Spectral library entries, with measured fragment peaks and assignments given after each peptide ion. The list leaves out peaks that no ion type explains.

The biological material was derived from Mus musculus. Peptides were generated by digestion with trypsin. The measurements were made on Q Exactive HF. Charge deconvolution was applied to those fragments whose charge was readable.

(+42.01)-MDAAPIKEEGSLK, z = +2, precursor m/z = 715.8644
146.063 2 a1
147.113 3 y1
174.059 9 b1
183.149 3 PI-CO internal
187.071 2 DA internal
211.144 1 PI internal
260.196 2 y2
289.085 26 b2
332.128 8 a3
360.123 49 b3
404.250 2 y4
431.160 8 b4
790.431 8 y7
982.560 2 y9-H2O
1000.568 100 y9
1071.606 20 y10
1142.640 13 y11
1257.670 5 y12
Estimated probability: 0.99

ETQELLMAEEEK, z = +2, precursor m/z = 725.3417
147.113 10 y1
201.087 3 AE internal
203.103 7 a2
212.103 3 TQ-H2O internal
213.087 13 b2-H2O
230.114 7 TQ internal
231.098 3 b2
240.098 7 QE-H2O internal
241.082 14 EE-H2O internal
243.134 5 EL internal
258.109 26 QE internal
258.145 10 y2-H2O
259.092 4 EE internal
276.156 7 y2
341.146 38 b3-H2O
359.156 8 b3
371.193 7 QEL internal
387.187 11 y3-H2O
405.199 10 y3
470.189 52 b4-H2O
488.199 8 b4
534.241 14 y4
583.273 13 b5-H2O
605.279 55 y5
736.319 87 y6
849.402 100 y7
962.488 52 y8
1091.530 43 y9
1201.576 31 y10-H2O
1219.589 11 y10
Estimated probability: 0.99

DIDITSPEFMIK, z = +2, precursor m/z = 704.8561
147.112 5 y1
201.123 100 a2
227.104 4 PE internal
229.118 53 b2
330.165 4 DIT internal
344.145 82 b3
764.401 29 y6
851.433 32 y7
952.483 100 y8
1180.593 24 y10
Estimated probability: 0.99

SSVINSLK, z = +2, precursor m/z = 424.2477
147.077 32 a2
147.113 26 y1
173.129 11 SL-CO internal
175.072 23 b2
201.123 10 SL internal
228.135 9 IN internal
256.129 21 b3-H2O
260.197 15 y2
297.155 18 INS-H2O internal
315.167 9 INS internal
327.202 15 VIN internal
347.229 22 y3
461.272 47 y4
574.356 100 y5
673.425 72 y6
760.457 11 y7
Estimated probability: 0.99

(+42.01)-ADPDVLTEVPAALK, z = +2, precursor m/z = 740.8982
169.097 5 PA internal
185.092 8 DP-CO internal
213.087 84 DP internal
215.139 4 LT internal
229.080 4 b2
240.134 18 PAA internal
260.197 6 y2
312.155 39 PDV internal
328.114 38 DPD internal
353.218 8 PAAL internal
425.239 5 PDVL internal
427.181 5 DPDV internal
441.161 57 b4
499.324 96 y5
540.231 29 b5
598.393 24 y6
626.859 18 y12^2
653.313 17 b6
727.434 11 y7
828.482 100 y8
941.567 86 y9
1155.657 3 y11
Estimated probability: 0.99